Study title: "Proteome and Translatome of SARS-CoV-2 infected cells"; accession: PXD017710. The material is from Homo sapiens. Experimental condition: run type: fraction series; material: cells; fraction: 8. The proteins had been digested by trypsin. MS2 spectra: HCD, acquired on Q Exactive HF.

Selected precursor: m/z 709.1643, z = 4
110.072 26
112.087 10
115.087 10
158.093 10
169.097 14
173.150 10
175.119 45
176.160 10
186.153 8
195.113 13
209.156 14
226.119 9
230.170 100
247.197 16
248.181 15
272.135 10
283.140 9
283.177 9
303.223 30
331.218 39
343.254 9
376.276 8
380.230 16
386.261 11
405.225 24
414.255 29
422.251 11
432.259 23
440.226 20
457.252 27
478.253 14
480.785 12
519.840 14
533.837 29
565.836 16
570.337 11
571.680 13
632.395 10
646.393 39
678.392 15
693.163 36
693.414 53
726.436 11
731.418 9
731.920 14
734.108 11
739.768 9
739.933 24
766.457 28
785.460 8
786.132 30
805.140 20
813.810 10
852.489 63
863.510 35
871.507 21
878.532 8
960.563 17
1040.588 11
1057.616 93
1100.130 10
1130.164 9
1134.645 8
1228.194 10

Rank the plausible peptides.
(tmt)-TM(ox)PPTK(tmt)PQPPARPPPPVLPANR (0.99)

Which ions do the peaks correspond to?
112.087 -> immonium R-NH3 | 158.093 -> y1-NH3 | 169.097 -> int(PA) | 175.119 -> y1 | 195.113 -> int(PP) | 226.119 -> int(PQ) | 230.170 -> tag ion | 272.135 -> y2-NH3 | 283.140 -> int(PAN) | 303.223 -> a1 | 331.218 -> b1 | 414.255 -> b2-CH4SO | 422.251 -> int(PPAR) | 432.259 -> y8++ | 440.226 -> y4-NH3 | 457.252 -> y4 | 478.253 -> b2 | 480.785 -> y9++ | 565.836 -> b6++ | 570.337 -> y5 | 678.392 -> b8++ | 693.163 -> precursor-CH4SO++++ | 693.414 -> precursor-CH4SO++++ iso1 | 731.418 -> y14-NH3++ | 731.920 -> y14-NH3++ iso1 | 739.933 -> y14++ | 766.457 -> y7 | 786.132 -> y20+++ | 852.489 -> y16++ | 863.510 -> y8 | 878.532 -> int(PPTK(tmt)PQ) | 960.563 -> y9 | 1040.588 -> y10-NH3 | 1057.616 -> y10 | 1130.164 -> y19++

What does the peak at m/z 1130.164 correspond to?
The annotation at m/z 1130.164 is y19++, which stands for the last 19 residues (PTKPQPPARPPPPVLPANR), charge 2+.

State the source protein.
Programmed cell death 6-interacting protein (PDCD6IP, Q8WUM4), residues 746 to 767.